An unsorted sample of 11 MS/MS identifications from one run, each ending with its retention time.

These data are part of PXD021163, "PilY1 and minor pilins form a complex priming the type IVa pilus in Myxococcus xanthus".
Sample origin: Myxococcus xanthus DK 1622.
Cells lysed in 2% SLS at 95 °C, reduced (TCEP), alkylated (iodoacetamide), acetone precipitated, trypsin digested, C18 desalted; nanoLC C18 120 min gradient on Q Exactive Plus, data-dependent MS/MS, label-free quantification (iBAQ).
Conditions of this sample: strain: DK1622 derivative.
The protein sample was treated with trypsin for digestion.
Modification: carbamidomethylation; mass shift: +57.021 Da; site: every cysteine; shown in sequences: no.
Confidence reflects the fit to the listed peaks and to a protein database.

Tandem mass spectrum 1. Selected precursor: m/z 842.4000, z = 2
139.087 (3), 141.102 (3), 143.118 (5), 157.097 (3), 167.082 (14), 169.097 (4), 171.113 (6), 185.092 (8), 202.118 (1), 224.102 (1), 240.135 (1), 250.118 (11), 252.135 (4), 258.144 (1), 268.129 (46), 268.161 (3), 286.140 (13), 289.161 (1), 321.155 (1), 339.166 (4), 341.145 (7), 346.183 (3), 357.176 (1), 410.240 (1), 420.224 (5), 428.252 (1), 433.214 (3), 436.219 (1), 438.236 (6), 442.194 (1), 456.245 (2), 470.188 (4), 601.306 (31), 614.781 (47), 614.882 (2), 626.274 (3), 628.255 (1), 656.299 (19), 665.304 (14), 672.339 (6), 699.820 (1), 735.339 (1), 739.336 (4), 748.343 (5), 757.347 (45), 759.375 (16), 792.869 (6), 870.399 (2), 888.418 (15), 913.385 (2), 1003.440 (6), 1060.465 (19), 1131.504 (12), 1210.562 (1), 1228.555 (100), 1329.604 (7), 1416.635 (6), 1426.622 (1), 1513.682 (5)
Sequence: VAPSTPAGDESAPASGGGR, probability 99%
Peaks accounted for: y3 at 289.16; y4 at 346.18; y5 at 433.21; y7 at 601.31; y8 at 672.34; y9 at 759.38; y10 at 888.42; y11 at 1003.44; y12 at 1060.47; y13 at 1131.50; y14 at 1228.56; y14 2+ at 614.78; y15 at 1329.60; y15 2+ at 665.30; y16 at 1416.64; y17 at 1513.68; y17 2+ at 757.35; y18 2+ at 792.87; b2 at 171.11; b5 at 456.25; y10-H2O at 870.40; y15-H2O 2+ at 656.30; y16-H2O 2+ at 699.82; y17-H2O 2+ at 748.34; b5-H2O at 438.24; a2 at 143.12; a5 at 428.25; int AP-CO at 141.10; int PS-CO at 157.10; int PS-H2O at 167.08; int AP at 169.10; int PS at 185.09; int APA at 240.14; int PST-H2O at 268.13; int PST at 286.14; int PAGD at 341.15; int APST at 357.18; int PAGDE at 470.19
Eluted at 10.4 min

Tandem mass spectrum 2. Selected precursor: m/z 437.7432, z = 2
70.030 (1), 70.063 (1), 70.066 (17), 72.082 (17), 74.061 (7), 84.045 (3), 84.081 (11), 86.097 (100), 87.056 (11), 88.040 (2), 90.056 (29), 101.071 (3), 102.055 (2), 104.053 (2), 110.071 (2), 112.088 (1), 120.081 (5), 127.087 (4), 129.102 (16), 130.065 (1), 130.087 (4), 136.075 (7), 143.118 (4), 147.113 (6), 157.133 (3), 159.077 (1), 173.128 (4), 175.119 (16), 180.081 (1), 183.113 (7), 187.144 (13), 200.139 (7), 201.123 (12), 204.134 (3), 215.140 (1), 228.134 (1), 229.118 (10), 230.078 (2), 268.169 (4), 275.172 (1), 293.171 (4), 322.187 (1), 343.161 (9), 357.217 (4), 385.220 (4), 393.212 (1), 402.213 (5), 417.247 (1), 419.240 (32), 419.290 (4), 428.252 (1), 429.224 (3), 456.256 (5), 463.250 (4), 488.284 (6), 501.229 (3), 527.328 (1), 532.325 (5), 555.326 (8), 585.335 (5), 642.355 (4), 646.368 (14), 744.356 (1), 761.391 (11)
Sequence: LDNIPFR, probability 99%
Peaks accounted for: y1 at 175.12; y2 at 322.19; y3 at 419.24; y4 at 532.33; y5 at 646.37; y6 at 761.39; b2 at 229.12; b3 at 343.16; y3-NH3 at 402.21; a2 at 201.12; int NI-CO at 200.14; int NI at 228.13; int DN at 230.08; immonium P at 70.07; immonium L/I at 86.10; immonium N at 87.06; immonium D at 88.04; immonium R-NH3 at 112.09; immonium F at 120.08
Eluted at 31.2 min

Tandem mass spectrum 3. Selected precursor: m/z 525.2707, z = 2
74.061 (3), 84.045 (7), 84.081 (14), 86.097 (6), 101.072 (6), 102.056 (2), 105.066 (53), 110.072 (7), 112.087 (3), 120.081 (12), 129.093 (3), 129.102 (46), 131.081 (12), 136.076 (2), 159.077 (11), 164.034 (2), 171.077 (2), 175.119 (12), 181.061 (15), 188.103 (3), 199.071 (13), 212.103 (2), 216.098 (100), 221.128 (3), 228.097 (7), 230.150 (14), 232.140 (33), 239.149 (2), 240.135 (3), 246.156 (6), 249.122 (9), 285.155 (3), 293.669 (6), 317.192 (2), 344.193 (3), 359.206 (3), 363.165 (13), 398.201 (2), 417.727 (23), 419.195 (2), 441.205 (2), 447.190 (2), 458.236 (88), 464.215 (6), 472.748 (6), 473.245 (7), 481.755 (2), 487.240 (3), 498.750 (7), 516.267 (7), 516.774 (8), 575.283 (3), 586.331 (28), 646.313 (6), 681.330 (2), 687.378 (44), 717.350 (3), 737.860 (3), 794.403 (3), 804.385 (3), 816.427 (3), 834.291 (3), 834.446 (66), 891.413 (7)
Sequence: SQFTKPEGR, probability 99%
Peaks accounted for: y1 at 175.12; y2 at 232.14; y4 at 458.24; y5 at 586.33; y5 2+ at 293.67; y6 at 687.38; y6 2+ at 344.19; y7 at 834.45; y7 2+ at 417.73; y8 2+ at 481.76; b2 at 216.10; b3 at 363.17; b4 at 464.22; y4-NH3 at 441.21; y5-NH3 2+ at 285.16; y8-H2O 2+ at 472.75; y8-NH3 2+ at 473.25; b2-NH3 at 199.07; b4-NH3 at 447.19; b5-NH3 at 575.28; a2 at 188.10; precursor-H2O 2+ at 516.27; int FT-CO at 221.13; int TK at 230.15; int FT at 249.12; immonium T at 74.06; immonium E-H2O at 84.05; immonium K-NH3 at 84.08; immonium Q at 101.07; immonium E at 102.06; immonium R-NH3 at 112.09; immonium F at 120.08
Looks chimeric with: SASSAAEEAAR, 2+, precursor 525.25. Ions: b2 at 159.08; y2 at 246.16; y3 at 317.19; y6 at 646.31; y7 at 717.35; y8 at 804.39; y9 at 891.41
Eluted at 6.2 min

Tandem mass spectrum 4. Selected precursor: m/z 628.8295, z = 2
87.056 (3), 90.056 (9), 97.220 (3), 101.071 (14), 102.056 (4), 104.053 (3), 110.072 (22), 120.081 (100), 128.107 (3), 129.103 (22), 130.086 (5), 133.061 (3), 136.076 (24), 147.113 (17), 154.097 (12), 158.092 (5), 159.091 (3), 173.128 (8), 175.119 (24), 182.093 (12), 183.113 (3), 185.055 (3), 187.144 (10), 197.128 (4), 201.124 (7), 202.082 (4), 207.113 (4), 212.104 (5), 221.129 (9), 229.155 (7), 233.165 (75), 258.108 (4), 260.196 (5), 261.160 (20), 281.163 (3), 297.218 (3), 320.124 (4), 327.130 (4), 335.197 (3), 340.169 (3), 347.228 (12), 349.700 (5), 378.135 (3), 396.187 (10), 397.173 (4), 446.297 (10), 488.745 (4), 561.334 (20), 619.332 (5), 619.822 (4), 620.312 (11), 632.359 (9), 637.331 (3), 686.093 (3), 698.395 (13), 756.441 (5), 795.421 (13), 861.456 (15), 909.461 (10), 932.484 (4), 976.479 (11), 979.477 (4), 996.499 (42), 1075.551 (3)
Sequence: FLSNYADVSLK, probability 99%
Peaks accounted for: y1 at 147.11; y2 at 260.20; y3 at 347.23; y4 at 446.30; y5 2+ at 281.16; y6 at 632.36; y7 at 795.42; y8 at 909.46; y9 at 996.50; b2 at 261.16; y1-H2O at 129.10; y1-NH3 at 130.09; y9-NH3 at 979.48; a2 at 233.17; precursor-H2O 2+ at 619.82; precursor-NH3 2+ at 620.31; int LS-CO at 173.13; int LS-H2O at 183.11; int LS at 201.12; int SN at 202.08; immonium N at 87.06; immonium F at 120.08; immonium Y at 136.08
Eluted at 38.9 min

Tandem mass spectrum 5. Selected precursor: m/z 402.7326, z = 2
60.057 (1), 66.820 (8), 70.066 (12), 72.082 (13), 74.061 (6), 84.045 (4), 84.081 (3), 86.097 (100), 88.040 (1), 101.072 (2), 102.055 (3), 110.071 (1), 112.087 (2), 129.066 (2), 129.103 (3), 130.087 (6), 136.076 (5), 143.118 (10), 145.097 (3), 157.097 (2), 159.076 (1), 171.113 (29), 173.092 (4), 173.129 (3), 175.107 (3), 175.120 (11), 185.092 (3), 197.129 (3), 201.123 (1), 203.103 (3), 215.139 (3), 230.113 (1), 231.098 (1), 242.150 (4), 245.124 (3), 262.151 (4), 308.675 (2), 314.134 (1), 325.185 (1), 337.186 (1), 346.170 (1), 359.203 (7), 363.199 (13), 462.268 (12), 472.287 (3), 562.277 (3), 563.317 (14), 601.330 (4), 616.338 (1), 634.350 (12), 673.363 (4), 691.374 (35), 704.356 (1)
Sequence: LGATVTSR, probability 99%
Peaks accounted for: y1 at 175.12; y2 at 262.15; y3 at 363.20; y4 at 462.27; y5 at 563.32; y6 at 634.35; y7 at 691.37; b2 at 171.11; b3 at 242.15; y2-NH3 at 245.12; y3-NH3 at 346.17; y6-H2O at 616.34; y6-H2O 2+ at 308.68; y7-H2O at 673.36; y7-H2O 2+ at 337.19; b4-H2O at 325.19; a2 at 143.12; int GA-CO at 101.07; int GA at 129.07; int AT-CO at 145.10; int AT at 173.09; int TV-CO at 173.13; int TV at 201.12; int GAT at 230.11; immonium V at 72.08; immonium T at 74.06; immonium L/I at 86.10; immonium R-NH3 at 112.09
Eluted at 9.0 min

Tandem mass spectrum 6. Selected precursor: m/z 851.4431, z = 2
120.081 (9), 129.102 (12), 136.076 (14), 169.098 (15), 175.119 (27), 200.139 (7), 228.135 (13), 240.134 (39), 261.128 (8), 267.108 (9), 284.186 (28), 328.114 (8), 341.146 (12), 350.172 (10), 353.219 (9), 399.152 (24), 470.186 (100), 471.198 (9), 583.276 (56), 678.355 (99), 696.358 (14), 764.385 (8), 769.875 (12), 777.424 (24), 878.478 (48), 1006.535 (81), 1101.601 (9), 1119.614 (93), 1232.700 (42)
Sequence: DDPAAILQTVPGVYSR, probability 99%
Peaks accounted for: y1 at 175.12; y6 at 678.36; y7 at 777.42; y8 at 878.48; y9 at 1006.54; y10 at 1119.61; y11 at 1232.70; b3 at 328.11; b4 at 399.15; b5 at 470.19; b6 at 583.28; b7 at 696.36; y10-H2O at 1101.60; int PA at 169.10; int PAA at 240.13; int VYS at 350.17; int PAAI at 353.22; immonium Y at 136.08
Eluted at 51.9 min

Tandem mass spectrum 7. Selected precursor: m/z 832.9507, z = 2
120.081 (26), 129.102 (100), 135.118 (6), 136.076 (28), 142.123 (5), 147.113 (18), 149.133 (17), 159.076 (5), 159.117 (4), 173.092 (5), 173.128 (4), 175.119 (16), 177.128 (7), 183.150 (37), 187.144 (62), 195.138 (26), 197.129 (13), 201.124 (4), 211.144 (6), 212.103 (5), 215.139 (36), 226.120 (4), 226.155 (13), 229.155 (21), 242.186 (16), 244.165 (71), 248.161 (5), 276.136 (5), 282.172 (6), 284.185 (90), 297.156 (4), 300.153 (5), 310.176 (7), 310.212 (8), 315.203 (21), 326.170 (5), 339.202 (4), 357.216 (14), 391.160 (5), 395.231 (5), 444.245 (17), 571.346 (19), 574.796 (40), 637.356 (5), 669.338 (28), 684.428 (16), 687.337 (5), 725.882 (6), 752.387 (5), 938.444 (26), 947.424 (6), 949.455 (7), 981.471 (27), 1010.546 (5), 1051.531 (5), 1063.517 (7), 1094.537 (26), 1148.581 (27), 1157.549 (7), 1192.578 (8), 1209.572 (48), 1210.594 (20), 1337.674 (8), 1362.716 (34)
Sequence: LTIKDIFFQDEAPK, probability 99%
Peaks accounted for: y1 at 147.11; y2 at 244.17; y3 at 315.20; y4 at 444.25; y6 at 687.34; y8 at 981.47; y10 at 1209.57; y11 at 1337.67; y11 2+ at 669.34; y12 2+ at 725.88; b2 at 215.14; b5 at 571.35; b6 at 684.43; y1-H2O at 129.10; y2-H2O at 226.16; b2-H2O at 197.13; b3-H2O at 310.21; a2 at 187.14; int IKD at 357.22; int FQD at 391.16; immonium F at 120.08
Eluted at 51.7 min

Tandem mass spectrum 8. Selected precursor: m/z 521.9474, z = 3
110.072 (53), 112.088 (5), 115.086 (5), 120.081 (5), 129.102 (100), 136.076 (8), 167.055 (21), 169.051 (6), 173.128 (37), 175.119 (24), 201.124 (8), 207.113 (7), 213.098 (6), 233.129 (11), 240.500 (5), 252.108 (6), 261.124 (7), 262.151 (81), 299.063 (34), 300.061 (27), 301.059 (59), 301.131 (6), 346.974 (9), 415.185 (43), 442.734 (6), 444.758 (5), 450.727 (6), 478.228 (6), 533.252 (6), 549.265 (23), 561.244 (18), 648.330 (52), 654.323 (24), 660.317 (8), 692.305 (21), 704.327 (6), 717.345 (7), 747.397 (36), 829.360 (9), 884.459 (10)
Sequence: KKPYYHVVATDSR, probability 99%
Peaks accounted for: y1 at 175.12; y2 at 262.15; y4 at 478.23; y5 at 549.27; y6 at 648.33; y7 at 747.40; y8 at 884.46; y8 2+ at 442.73; y11 2+ at 654.32; b2 2+ at 129.10; int PY-CO at 233.13; int PY at 261.12; int YH at 301.13; int PYYH at 561.24; int PYYHV at 660.32; immonium H at 110.07; immonium R-NH3 at 112.09; immonium Y at 136.08
Eluted at 7.1 min

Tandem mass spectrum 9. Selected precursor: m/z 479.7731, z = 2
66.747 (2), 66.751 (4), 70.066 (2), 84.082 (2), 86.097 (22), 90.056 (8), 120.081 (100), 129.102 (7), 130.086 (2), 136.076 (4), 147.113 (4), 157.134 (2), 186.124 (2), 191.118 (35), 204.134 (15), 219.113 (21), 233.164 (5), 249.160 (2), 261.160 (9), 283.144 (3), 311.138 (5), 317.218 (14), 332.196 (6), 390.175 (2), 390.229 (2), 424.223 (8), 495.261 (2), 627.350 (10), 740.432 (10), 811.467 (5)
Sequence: FALFYLGK, probability 99%
Peaks accounted for: y1 at 147.11; y2 at 204.13; y3 at 317.22; y5 at 627.35; y6 at 740.43; y7 at 811.47; b2 at 219.11; b3 at 332.20; y1-H2O at 129.10; y1-NH3 at 130.09; y2-H2O at 186.12; a2 at 191.12; int LF-CO at 233.16; int LF at 261.16; int FY-CO at 283.14; int FY at 311.14; int LFY at 424.22; int ALFY at 495.26; immonium K-NH3 at 84.08; immonium L/I at 86.10; immonium F at 120.08; immonium Y at 136.08
Eluted at 55.7 min

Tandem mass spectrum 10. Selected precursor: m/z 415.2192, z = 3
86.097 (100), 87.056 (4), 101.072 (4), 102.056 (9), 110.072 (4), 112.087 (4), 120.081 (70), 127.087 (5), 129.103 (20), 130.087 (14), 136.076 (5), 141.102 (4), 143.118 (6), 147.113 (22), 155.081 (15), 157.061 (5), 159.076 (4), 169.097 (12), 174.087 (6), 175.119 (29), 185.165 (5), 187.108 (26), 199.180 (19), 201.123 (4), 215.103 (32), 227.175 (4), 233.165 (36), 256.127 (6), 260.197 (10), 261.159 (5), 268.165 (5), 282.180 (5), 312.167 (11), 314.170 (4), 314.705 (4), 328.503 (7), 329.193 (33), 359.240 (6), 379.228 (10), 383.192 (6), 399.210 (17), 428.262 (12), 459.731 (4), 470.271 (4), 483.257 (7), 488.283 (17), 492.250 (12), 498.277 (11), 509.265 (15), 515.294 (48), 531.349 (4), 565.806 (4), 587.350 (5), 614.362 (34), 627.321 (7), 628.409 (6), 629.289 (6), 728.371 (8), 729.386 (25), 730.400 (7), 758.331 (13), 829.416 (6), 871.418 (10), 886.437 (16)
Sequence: FLPGTTEVSHR, probability 99%
Peaks accounted for: y1 at 175.12; y3 at 399.21; y4 at 498.28; y5 at 627.32; y6 at 728.37; y7 at 829.42; y8 at 886.44; y9 2+ at 492.25; y9 3+ at 328.50; b2 at 261.16; a2 at 233.17; int PGT at 256.13; int LPG at 268.17; immonium L/I at 86.10; immonium E at 102.06; immonium H at 110.07; immonium R-NH3 at 112.09; immonium F at 120.08
Eluted at 18.3 min

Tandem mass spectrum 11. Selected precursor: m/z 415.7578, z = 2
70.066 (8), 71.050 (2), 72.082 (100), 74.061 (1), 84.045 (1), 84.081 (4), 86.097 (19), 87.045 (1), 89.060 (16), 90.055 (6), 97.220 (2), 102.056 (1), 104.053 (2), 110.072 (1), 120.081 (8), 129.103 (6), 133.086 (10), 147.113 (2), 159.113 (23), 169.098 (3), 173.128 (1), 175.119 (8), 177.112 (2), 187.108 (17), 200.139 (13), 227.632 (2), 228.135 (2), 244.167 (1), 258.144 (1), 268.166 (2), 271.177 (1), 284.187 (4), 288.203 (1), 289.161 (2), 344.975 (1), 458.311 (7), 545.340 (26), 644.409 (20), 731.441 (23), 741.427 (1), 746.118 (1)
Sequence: VSVSGLIR, probability 99%
Peaks accounted for: y1 at 175.12; y2 at 288.20; y4 at 458.31; y5 at 545.34; y6 at 644.41; y7 at 731.44; b2 at 187.11; y2-NH3 at 271.18; b2-H2O at 169.10; b3-H2O at 268.17; a2 at 159.11; int SGL at 258.14; immonium V at 72.08; immonium L/I at 86.10
Eluted at 31.6 min